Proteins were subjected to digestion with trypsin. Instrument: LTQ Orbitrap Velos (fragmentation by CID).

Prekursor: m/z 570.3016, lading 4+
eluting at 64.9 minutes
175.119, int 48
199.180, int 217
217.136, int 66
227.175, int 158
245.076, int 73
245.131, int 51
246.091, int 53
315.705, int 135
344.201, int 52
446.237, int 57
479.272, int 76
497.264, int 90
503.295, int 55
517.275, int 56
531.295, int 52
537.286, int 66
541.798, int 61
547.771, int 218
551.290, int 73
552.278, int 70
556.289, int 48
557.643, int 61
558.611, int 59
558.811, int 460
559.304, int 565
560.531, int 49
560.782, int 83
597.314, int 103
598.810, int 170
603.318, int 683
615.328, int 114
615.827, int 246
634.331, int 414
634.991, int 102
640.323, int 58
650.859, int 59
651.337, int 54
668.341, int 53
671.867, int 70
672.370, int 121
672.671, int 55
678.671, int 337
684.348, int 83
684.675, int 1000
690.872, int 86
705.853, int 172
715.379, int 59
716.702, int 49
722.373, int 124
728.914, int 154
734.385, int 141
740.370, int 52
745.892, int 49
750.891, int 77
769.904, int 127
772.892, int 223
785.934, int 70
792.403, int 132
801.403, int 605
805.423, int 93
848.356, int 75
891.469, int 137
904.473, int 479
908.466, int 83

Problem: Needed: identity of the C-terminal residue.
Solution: Lysine, written K.

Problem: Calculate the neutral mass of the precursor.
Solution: 2277.177 Da, the result of (m/z minus 1.00728) times 4.

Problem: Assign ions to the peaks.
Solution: 517.275 is y9(2+), 598.810 is y10(2+), 634.331 is y11(2+), 690.872 is y12(2+), 734.385 is y13(2+), 769.904 is y14(2+), 805.423 is y15(2+), 537.286 is y15(3+), 904.473 is y17(2+), 603.318 is y17(3+), 684.675 is y19(3+), 722.373 is y20(3+), 227.175 is b2, 668.341 is b19(3+), 651.337 is b6-H2O, 199.180 is a2, 245.076 is N(+0.98)E internal

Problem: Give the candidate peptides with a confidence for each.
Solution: IIN(+0.98)EPTAASLAYGLDSKKEEK - 0.95

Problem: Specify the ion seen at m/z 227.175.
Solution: m/z: 227.175 | Ion: b2 | Description: the first 2 residues (II), charge 1+